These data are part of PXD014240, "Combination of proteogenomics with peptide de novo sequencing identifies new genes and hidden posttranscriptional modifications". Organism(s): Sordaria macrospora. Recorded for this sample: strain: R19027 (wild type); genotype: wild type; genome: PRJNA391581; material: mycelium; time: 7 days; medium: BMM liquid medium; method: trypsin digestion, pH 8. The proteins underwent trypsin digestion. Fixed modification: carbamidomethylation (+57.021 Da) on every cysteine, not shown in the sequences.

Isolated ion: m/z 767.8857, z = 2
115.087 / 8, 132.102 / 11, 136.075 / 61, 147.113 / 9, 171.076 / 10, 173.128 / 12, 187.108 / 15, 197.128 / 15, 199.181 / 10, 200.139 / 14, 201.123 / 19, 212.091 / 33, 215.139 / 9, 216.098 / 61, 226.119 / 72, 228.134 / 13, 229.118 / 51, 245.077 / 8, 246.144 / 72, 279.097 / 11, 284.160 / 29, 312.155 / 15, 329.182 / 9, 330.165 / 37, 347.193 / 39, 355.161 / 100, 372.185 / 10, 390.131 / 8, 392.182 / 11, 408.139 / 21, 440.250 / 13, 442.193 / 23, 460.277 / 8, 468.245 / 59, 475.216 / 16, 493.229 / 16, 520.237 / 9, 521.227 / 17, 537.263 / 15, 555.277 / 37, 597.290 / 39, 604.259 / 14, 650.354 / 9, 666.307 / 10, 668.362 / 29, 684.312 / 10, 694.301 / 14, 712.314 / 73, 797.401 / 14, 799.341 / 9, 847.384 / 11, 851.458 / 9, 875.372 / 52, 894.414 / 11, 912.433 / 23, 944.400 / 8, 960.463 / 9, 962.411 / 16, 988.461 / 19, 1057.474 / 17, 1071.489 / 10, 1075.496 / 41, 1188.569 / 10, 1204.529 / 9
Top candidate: LSPQEIEDYLTNL, high
PTMs: none; Calculated monoisotopic mass: 1533.7563 Da; Taxon: Sordaria macrospora; Observed mass: 1533.757 Da; Order not shown by the fragments: L1-S2, P3-E5
Peak identities: {"132.102": "y1 +L", "246.144": "y2 +N", "347.193": "y3 +T", "460.277": "y4 +L", "201.123": "b2 +LS", "555.277": "b5 +PQE", "668.362": "b6 +I", "797.401": "b7 +E", "912.433": "b8 +D", "1075.496": "b9 +Y", "1188.569": "b10 +L", "228.134": "y2-18", "229.118": "y2-17", "329.182": "y3-18", "330.165": "y3-17", "537.263": "b5-18", "650.354": "b6-18", "894.414": "b8-18", "1057.474": "b9-18", "173.128": "a2", "355.161": "internal PQE", "390.131": "internal EDY-18", "392.182": "internal DYL", "408.139": "internal EDY", "442.193": "internal SPQE", "468.245": "internal PQEI", "493.229": "internal DYLT", "521.227": "internal IEDY", "597.290": "internal PQEIE", "712.314": "internal PQEIED", "136.075": "imm Y"}